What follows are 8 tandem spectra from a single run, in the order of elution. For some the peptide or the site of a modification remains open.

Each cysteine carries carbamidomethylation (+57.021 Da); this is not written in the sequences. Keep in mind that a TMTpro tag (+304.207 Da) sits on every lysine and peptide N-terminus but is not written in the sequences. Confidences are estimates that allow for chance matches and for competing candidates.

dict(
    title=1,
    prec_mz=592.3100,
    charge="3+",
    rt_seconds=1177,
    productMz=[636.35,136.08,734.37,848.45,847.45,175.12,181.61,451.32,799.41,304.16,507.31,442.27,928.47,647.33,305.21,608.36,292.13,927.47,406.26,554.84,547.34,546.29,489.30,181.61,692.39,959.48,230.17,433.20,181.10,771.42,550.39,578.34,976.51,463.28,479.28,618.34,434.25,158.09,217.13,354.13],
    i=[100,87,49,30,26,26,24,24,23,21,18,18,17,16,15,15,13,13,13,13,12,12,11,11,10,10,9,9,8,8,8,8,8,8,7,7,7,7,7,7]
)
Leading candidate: TTEYQLSTLEER with an M+1 precursor
Estimated probability: 99%
Modified residues: only the fixed ones; Backbone bonds with an ion: 11 of 11; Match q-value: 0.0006; Protein match: Keratin, type I cytoskeletal 20 (KRT20, P35900); Species: Homo sapiens
Peak identities:
175.12	y1
304.16	y2
433.20	y3
546.29	y4
647.33	y5
734.37	y6
847.45	y7
406.26	b1
507.31	b2
636.35	b3
799.41	b4
927.47	b5
158.09	y1-NH3
489.30	b2-H2O
618.34	b3-H2O
608.36	a3
771.42	a4
292.13	internal-YQ
136.08	immonium Y
305.21	cleaved tag
848.45	y7 isotope
928.47	b5 isotope

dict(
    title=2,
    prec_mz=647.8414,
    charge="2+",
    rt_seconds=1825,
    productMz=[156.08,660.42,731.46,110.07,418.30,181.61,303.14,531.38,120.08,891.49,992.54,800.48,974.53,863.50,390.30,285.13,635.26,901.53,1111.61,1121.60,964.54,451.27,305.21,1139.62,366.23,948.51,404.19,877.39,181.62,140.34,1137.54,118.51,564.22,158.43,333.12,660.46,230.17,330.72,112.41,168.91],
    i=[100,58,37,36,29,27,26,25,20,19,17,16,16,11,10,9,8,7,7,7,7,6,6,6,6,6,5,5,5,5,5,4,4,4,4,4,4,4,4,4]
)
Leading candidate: LLEACTFH
Estimated probability: 99%
Modified residues: only the fixed ones; Backbone bonds with an ion: 7 of 7; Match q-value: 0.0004; Protein match: Serotransferrin (TF, Q29443); Species: Bos taurus
Peak identities:
156.08	y1
303.14	y2
404.19	y3
564.22	y4
635.26	y5
877.39	y7
418.30	b1
531.38	b2
660.42	b3
731.46	b4
891.49	b5
992.54	b6
285.13	y2-H2O
974.53	b6-H2O
1121.60	b7-H2O
390.30	a1
863.50	a5
964.54	a6
333.12	internal-ACT
110.07	immonium H
120.08	immonium F
305.21	cleaved tag

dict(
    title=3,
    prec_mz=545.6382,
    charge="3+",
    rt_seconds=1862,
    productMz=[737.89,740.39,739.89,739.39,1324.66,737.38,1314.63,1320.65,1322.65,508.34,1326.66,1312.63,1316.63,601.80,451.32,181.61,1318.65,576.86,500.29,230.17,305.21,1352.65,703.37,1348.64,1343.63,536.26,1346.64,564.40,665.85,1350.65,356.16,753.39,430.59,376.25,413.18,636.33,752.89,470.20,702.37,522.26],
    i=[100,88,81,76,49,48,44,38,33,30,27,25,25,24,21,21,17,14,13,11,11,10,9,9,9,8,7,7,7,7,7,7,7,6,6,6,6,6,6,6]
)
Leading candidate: AMENIGELK and a sodium ion in place of a proton (+21.982 Da), position not fixed by the fragments
Estimated probability: 40%
Peak identities:
451.32	y1
564.40	y2
500.29	y6(2+)
376.25	b1
636.33	b3
305.21	cleaved tag

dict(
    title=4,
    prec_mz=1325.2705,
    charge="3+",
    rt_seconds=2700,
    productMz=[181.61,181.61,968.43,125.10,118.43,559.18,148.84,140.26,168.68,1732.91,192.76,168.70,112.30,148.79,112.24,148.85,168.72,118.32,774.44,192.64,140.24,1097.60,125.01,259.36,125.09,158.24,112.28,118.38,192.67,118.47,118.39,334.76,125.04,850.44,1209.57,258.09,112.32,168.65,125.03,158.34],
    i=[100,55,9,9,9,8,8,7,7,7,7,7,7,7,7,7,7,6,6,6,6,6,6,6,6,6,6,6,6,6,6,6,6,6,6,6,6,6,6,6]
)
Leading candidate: SMSEDGGLQESNPCADDFVSASTADVSHTNLGTIR with an M+1 precursor
Estimated probability: 40%
Close rivals: SMSEDGGLQESN[Deamidated]PCADDFVSASTADVSHTNLGTIR (confidence 20%)
Peak identities for the leading candidate:
774.44	y7
1097.60	y10
968.43	b7
1209.57	b9

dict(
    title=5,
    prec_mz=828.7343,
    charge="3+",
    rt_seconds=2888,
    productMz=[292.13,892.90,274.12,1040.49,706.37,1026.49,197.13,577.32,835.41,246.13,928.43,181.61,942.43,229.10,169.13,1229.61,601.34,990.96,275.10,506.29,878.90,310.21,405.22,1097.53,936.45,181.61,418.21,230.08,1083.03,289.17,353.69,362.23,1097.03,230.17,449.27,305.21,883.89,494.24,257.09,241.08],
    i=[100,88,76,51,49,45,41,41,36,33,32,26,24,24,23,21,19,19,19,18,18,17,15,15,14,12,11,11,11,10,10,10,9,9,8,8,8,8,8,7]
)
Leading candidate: GSGAEETSTMEEDRVPVICI
Estimated probability: 99%
Modified residues: only the fixed ones; Backbone bonds with an ion: 13 of 19; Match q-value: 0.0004; Protein match: Repressor of RNA polymerase III transcription MAF1 homolog (MAF1, Q9H063); Species: Homo sapiens
Peak identities:
292.13	y2
405.22	y3
601.34	y5
1229.61	y10
362.23	b1
449.27	b2
506.29	b3
577.32	b4
706.37	b5
835.41	b6
936.45	b7
892.90	b14(2+)
942.43	b15(2+)
990.96	b16(2+)
1040.49	b17(2+)
1097.03	b18(2+)
274.12	y2-H2O
883.89	b14-H2O(2+)
169.13	internal-VP-CO
197.13	internal-VP
310.21	internal-PVI
305.21	cleaved tag
1097.53	b18(2+) isotope

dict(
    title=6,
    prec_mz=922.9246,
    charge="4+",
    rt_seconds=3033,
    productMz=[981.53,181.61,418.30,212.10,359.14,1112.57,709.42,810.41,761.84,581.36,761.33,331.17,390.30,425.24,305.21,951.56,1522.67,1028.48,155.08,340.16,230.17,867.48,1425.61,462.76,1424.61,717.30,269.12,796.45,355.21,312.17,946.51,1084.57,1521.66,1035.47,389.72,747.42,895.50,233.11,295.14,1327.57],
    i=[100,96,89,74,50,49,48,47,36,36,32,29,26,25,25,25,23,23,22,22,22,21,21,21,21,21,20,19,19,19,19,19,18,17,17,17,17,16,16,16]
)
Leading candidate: LYQSAGGMPGGM[Oxidation]PGGFPGGGAPPSGGASSGPTIEEVD, carrying a sodium ion in place of a proton (+21.982 Da) at an undetermined site
Estimated probability: 40%
Peak identities:
233.11	y2
1327.57	y14
1424.61	y15
1521.66	y16
418.30	b1
581.36	b2
709.42	b3
796.45	b4
867.48	b5
981.53	b7
1112.57	b8
390.30	a1
1084.57	a8
212.10	internal-PGG
269.12	internal-PGGG
340.16	internal-PGGGA
359.14	internal-PGGM[Oxidation]
305.21	cleaved tag
1425.61	y15 isotope
1522.67	y16 isotope

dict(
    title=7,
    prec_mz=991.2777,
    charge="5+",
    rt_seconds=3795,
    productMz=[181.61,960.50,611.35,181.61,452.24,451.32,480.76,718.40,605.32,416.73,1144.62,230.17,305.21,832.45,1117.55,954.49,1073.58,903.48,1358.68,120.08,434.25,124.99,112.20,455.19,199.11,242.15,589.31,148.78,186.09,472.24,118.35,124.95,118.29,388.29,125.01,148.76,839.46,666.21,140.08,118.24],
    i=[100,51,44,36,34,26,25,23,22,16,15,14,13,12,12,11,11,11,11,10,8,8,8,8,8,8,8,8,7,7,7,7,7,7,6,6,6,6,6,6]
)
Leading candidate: ENGLNAGLAFPTGCSLNNCAAHYTPNAGDTTVLQYDDICK with an M+1 precursor
Estimated probability: 85%
Modified residues: only the fixed ones; Backbone bonds with an ion: 14 of 39; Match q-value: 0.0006; Protein match: Methionine aminopeptidase 2 (METAP2, P50579); Species: Homo sapiens
Peak identities:
451.32	y1
611.35	y2
839.46	y4
954.49	y5
1117.55	y6
1358.68	y8
434.25	b1
605.32	b3
718.40	b4
832.45	b5
903.48	b6
960.50	b7
1073.58	b8
1144.62	b9
186.09	internal-NA
199.11	internal-PT
242.15	internal-LQ
455.19	internal-PNAGD
120.08	immonium F
305.21	cleaved tag

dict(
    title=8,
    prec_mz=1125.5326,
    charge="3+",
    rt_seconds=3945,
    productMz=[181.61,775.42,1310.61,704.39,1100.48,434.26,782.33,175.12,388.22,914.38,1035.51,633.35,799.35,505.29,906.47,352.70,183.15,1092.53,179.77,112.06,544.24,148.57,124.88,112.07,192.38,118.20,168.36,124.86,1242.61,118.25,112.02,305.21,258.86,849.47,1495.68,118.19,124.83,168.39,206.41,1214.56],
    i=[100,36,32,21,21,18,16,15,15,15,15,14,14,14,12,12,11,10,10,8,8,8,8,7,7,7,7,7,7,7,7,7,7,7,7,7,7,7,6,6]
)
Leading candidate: EAQAAMEGLNGQDLM[Oxidation]GQPISVDW[Dioxidation]CFVR
Estimated probability: 85%
Modified residues: oxidation on M15 and dioxidation on W23; Backbone bonds with an ion: 14 of 26; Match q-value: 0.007; Protein match: RNA-binding protein 8A (RBM8A, Q9Y5S9); Species: Homo sapiens
Peak identities:
175.12	y1
799.35	y5
914.38	y6
1100.48	y8
1310.61	y10
1495.68	y12
434.26	b1
505.29	b2
633.35	b3
704.39	b4
775.42	b5
906.47	b6
1035.51	b7
1092.53	b8
782.33	y5-NH3
305.21	cleaved tag

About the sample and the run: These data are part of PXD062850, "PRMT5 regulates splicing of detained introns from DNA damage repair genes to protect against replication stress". Organism of origin: Homo sapiens. The study asks why Merkel cell carcinoma cells are sensitive to PRMT5 inhibition. Cells were treated with a PRMT5 inhibitor for 4, 8 or 12 days and profiled by multiplexed TMT proteomics, alongside CRISPR screening and transcriptome analysis of detained intron splicing. Recorded for this sample: material: Merkel cell carcinoma cells. Enzyme used for proteolysis: trypsin. Instrument used: Orbitrap Eclipse. Fragmentation used: HCD.